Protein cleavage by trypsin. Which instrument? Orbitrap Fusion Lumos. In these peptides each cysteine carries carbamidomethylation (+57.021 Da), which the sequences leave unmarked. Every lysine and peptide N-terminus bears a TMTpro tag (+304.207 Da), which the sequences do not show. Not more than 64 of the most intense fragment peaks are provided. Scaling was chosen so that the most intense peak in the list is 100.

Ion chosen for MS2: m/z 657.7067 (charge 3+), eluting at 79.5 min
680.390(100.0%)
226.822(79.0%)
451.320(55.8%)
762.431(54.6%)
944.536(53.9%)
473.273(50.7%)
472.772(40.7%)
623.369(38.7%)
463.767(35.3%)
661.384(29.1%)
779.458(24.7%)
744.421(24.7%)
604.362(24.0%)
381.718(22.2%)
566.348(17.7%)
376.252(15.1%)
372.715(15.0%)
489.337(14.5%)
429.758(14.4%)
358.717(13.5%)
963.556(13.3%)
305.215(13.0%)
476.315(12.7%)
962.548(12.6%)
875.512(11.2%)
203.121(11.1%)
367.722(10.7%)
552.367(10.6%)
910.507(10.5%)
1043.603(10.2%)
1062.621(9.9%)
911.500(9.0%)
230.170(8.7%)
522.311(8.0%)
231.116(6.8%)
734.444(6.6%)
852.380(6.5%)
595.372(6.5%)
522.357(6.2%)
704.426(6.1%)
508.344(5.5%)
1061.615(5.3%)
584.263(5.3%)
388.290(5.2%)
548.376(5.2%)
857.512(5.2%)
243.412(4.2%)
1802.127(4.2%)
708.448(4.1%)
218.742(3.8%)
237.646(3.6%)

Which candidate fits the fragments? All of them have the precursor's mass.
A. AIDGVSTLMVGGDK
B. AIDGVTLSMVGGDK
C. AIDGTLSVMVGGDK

Selected: C, AIDGTLSVMVGGDK. The counts of b and y ions that match are 11 for A, 11 for B and 14 for C.

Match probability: 99%
Assignments:
451.320	y1
566.348	y2
623.369	y3
680.390	y4
779.458	y5
910.507	y6
376.252	b1
489.337	b2
604.362	b3
661.384	b4
762.431	b5
875.512	b6
962.548	b7
1061.615	b8
381.718	y5-NH3²⁺
744.421	b5-H2O
857.512	b6-H2O
944.536	b7-H2O
1043.603	b8-H2O
203.121	internal VM-CO
231.116	internal VM
305.215	whole tag
963.556	b7 isotope